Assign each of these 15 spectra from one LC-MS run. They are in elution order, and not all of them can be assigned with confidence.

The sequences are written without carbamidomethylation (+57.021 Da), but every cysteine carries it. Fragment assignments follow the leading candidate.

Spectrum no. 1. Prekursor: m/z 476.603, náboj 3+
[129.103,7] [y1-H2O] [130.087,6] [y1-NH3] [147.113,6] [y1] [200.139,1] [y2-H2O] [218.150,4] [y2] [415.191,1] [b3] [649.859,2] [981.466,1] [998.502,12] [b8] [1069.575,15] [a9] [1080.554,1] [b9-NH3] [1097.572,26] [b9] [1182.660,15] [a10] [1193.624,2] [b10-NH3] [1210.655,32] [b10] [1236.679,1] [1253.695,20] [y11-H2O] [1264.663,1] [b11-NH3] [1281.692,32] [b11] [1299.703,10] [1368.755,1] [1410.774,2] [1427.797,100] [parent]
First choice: REEIERGQVLAK
Match confidence: 0.90

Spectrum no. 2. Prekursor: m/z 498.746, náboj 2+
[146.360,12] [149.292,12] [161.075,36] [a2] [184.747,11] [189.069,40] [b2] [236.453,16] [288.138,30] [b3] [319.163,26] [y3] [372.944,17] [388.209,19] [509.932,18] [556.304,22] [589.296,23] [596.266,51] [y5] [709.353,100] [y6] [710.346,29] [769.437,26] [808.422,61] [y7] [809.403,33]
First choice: GMVLNYN(deam)GK
Match confidence: 0.90

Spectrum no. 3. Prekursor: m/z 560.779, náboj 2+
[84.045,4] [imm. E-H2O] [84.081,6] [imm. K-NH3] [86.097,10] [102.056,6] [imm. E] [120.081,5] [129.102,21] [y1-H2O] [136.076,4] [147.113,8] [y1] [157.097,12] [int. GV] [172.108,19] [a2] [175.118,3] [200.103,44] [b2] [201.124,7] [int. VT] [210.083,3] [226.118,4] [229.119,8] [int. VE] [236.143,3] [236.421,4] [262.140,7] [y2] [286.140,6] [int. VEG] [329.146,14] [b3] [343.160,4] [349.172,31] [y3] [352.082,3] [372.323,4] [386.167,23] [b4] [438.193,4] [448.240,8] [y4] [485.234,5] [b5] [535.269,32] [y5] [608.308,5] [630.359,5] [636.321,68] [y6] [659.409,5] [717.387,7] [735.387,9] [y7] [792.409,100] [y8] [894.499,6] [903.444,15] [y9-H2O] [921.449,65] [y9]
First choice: (carb)-GVEGVTSVSDK
Match confidence: 0.85

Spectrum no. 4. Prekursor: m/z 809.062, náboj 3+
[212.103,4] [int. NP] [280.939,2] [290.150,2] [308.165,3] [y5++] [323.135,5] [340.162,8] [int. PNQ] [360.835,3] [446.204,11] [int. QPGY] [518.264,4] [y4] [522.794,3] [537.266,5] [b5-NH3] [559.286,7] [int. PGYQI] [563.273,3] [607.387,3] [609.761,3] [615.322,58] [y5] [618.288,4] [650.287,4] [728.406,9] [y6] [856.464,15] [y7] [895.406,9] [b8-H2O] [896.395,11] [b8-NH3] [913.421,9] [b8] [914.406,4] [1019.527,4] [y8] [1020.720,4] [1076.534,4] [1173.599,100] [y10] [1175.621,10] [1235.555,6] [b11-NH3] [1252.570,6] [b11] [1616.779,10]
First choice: QPINTMNNPNQPGYQIPSQQR
Match confidence: 0.90

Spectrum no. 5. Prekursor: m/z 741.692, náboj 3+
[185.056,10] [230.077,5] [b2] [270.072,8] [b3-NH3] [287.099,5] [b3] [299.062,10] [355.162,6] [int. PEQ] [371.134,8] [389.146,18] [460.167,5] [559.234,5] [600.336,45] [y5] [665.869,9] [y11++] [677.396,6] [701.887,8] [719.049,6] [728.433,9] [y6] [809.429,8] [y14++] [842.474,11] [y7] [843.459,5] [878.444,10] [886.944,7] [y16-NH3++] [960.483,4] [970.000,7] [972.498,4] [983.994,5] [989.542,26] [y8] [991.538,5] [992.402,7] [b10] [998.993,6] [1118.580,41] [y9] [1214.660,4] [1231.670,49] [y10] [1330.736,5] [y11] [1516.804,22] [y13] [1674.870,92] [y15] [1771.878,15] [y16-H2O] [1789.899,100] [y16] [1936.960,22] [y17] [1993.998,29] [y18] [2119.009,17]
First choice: NN(deam)GFDGTDAVLEFNKPEQVK
Match confidence: 0.90
Other contenders: N(deam)NGFDGTDAVLEFNKPEQVK 0.10

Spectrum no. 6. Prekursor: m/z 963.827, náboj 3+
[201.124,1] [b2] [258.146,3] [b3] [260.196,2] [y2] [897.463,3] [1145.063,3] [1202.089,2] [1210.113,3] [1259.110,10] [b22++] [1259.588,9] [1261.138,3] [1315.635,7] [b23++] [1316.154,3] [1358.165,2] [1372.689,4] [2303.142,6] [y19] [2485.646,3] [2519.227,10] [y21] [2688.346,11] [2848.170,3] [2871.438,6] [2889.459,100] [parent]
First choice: SLGITN(deam)PEEIDRYSLRQEANNDILK
Match confidence: 0.35
Other contenders: SLGITNPEEIDRYSLRQEAN(deam)NDILK 0.20; SLGITNPEEIDRYSLRQEANN(deam)DILK 0.20

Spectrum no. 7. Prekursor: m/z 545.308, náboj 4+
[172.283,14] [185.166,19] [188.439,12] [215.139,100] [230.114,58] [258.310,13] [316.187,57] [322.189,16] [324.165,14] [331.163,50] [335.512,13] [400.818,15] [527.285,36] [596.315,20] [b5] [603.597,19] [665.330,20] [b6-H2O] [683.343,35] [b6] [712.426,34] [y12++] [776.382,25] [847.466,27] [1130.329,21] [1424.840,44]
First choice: RLPDNSAPYTSTIVFLVRK with an M+1 precursor
Match confidence: 0.60

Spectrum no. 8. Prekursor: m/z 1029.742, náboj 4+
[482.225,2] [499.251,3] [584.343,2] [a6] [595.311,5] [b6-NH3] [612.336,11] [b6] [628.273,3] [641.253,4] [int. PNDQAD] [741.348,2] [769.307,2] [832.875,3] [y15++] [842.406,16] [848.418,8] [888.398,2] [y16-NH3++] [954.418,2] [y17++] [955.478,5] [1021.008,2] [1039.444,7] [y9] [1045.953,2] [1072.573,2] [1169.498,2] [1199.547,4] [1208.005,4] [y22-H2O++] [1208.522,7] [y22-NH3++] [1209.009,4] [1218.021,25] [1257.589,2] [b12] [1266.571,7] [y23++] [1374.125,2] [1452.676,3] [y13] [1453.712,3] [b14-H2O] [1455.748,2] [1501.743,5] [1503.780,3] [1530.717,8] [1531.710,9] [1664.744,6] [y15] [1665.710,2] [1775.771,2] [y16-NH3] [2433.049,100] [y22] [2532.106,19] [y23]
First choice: IINN(deam)GVPADNFTLTIVPNDQADQPDSQVVGHCANDTHK
Match confidence: 0.45
Other contenders: IIN(deam)NGVPADNFTLTIVPNDQADQPDSQVVGHCANDTHK 0.10

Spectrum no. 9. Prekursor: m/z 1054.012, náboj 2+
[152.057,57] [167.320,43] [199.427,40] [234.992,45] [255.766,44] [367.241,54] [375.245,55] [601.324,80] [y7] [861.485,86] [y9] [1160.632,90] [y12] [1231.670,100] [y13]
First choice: ATVEGCEQADAILFGSVGGPK with an M+1 precursor
Match confidence: 0.60

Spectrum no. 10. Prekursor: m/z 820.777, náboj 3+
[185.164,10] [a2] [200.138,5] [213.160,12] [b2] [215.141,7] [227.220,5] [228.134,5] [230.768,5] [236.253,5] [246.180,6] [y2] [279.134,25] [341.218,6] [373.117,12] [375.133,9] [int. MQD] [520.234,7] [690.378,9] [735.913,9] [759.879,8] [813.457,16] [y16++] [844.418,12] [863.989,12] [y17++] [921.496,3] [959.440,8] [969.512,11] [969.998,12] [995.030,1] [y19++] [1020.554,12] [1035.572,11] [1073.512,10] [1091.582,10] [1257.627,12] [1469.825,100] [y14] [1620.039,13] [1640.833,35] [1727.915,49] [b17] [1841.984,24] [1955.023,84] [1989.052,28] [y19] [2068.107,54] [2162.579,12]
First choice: VLMQDFTGVPAVVDLAAMREAVK
Match confidence: 0.85

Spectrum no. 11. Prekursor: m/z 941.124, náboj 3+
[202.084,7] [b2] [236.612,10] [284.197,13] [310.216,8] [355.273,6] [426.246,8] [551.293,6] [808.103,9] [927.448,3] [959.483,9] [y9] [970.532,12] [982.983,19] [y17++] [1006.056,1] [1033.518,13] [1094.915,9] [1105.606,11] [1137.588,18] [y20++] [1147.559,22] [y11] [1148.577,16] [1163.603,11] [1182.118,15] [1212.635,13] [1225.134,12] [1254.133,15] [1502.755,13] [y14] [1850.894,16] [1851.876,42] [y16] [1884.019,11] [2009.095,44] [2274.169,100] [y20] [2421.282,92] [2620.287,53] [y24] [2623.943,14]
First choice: SNN(deam)GSSPLVLWYNQLGMNDVDRVGGK
Match confidence: 0.85

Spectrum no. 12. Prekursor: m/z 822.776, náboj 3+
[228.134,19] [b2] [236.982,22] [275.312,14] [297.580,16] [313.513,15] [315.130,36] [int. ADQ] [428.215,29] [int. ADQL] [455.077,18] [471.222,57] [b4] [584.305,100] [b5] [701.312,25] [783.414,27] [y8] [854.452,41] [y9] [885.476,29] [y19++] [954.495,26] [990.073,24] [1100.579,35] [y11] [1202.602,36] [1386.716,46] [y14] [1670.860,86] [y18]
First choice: (carb)-IADQLIVGGGIANTFVAAQGHSVGK
Match confidence: 0.30

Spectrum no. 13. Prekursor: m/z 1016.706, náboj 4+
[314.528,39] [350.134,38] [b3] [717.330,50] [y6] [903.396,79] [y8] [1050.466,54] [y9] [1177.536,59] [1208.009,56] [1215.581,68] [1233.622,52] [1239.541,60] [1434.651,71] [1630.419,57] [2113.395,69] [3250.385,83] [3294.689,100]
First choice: ADYADSLTEN(deam)GTHGSDSLESAQREIAFFFGEGEVCPR
Match confidence: 0.30
Other contenders: ADYADSLTENGTHGSDSLESAQ(deam)REIAFFFGEGEVCPR 0.20; ADYADSLTENGTHGSDSLESAQREIAFFFGEGEVCPR with an M+1 precursor 0.10

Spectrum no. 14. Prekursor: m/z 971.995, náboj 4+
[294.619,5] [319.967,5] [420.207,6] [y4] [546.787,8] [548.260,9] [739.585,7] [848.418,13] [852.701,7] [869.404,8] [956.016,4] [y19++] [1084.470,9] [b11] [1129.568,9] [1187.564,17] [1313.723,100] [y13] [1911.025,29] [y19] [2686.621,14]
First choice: EAGAPEGAWTNLFISSDQVANIIADPRVQGAALTGSEK with an M+1 precursor
Match confidence: 0.60

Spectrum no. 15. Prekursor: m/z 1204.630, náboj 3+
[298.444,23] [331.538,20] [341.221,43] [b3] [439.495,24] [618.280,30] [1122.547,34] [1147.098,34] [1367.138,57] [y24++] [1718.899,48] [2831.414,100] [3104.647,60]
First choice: IVQVIGAVVDVEFPQDAVPRVYDALEVQN(deam)GNEK
Match confidence: 0.40
Other contenders: IVQVIGAVVDVEFPQDAVPRVYDALEVQNGN(deam)EK 0.05; IVQVIGAVVDVEFPQDAVPRVYDALEVQNGNEK with an M+1 precursor 0.05

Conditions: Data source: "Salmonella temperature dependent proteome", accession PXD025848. The analysed material came from Salmonella enterica subsp. enterica serovar Typhimurium str. 14028S. The study examines how Salmonella Typhimurium adapts its proteome to growth outside the host, combining nutrient-rich (LB) or minimal (PCN) medium with growth temperatures from 8 °C to 37 °C. Whole-cell lysates of wild-type cultures at late-log phase were analysed by label-free quantification, with three biological replicates per condition. Each lower temperature was compared with 37 °C in the same medium. Conditions of this sample: strain: 14028s (NCTC 12023); genotype: wild type; material: whole cell lysate; treatment: growth temperature 20 °C; medium: LB medium. The protease used was trypsin. Acquisition instrument: Q Exactive.